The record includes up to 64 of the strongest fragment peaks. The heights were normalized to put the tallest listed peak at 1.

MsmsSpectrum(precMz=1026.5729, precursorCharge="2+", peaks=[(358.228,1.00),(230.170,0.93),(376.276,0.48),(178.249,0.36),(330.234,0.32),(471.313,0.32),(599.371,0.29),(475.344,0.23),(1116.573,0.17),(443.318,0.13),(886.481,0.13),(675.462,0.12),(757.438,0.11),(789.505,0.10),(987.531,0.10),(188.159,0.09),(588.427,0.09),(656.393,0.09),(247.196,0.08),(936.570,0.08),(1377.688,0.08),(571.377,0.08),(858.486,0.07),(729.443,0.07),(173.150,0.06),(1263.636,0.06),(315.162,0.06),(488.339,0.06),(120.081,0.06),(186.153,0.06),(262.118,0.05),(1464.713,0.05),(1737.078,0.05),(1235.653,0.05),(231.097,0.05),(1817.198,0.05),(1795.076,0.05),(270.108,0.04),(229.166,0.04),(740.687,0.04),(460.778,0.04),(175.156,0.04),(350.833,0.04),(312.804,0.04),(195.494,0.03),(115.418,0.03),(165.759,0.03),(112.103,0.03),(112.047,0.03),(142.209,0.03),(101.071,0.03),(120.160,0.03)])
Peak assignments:
101.071	Q immonium
120.081	F immonium
230.170	tag ion
231.097	int TE
262.118	int FN
330.234	a1
358.228	b1
376.276	y1
443.318	a2
471.313	b2
475.344	y2
571.377	a3
588.427	y3
599.371	b3
656.393	b4
675.462	y4
729.443	a5
757.438	b5
789.505	y5
858.486	a6
886.481	b6
936.570	y6
987.531	b7
1116.573	b8
1235.653	a9
1263.636	b9
1377.688	b10
1464.713	b11
Candidate peptides:
1. [TMT6plex]-QIQGTETEFNSLVK[TMT6plex] (confident, 99%)
Chemical formula: C85[13C]8H152N20[15N]2O29; Precursor mass error: +0.4 ppm; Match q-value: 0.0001; Protein: eIF-2-alpha kinase GCN2 (EIF2AK4, Q9P2K8); Protein positions: 339-352; Neutral mass: 2051.131 Da; Order not fixed by the main ion series: none

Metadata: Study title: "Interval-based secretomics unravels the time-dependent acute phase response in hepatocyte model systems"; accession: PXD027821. In terms of species, the sample is from Homo sapiens. The digest was prepared with trypsin. These spectra were measured on Q Exactive.